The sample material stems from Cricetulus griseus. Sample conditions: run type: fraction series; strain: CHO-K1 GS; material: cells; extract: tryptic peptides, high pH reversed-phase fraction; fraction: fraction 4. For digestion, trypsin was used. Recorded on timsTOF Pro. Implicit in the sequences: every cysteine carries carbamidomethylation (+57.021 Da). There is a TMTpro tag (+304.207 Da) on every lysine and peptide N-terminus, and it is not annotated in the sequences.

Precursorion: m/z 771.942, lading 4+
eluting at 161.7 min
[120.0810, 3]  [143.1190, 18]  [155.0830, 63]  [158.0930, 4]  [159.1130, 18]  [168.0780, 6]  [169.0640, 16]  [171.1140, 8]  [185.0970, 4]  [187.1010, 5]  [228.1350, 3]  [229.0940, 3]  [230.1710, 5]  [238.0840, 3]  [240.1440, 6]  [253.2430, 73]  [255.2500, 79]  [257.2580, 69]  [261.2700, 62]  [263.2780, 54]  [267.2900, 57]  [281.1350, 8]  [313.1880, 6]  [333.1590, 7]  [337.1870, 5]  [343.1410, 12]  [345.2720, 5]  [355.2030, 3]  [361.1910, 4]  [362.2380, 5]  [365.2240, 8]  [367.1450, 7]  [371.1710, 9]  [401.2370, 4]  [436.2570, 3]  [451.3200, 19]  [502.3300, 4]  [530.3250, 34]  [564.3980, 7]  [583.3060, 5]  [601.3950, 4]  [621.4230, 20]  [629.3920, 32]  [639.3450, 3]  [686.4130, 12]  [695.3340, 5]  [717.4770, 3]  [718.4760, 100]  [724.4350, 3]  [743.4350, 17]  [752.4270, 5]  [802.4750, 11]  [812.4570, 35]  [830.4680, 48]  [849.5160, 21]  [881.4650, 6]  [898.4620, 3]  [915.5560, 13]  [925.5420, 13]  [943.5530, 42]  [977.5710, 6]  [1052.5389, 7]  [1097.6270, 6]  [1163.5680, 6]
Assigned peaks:
451.3200  y1
564.3980  y2
621.4230  y3
718.4760  y4
849.5160  y5
977.5710  y6
752.4270  y11 2+
362.2380  b1
530.3250  b3
629.3920  b4
686.4130  b5
743.4350  b6
830.4680  b7
943.5530  b8
1097.6270  b10
812.4570  b7-H2O
925.5420  b8-H2O
502.3300  a3
601.3950  a4
802.4750  a7
915.5560  a8
228.1350  int AVG
ID: GPAVGGSLPGISVQGLEGNLQMPGIK (99%)
Elemental formula: C124[13C]14H232N32[15N]4O40S; Theoretical neutral mass: 3083.7298 Da; Matched intensity: 40%; Stretches of unproven order: P2-A3, P9-G10, I11-G15, L16-L20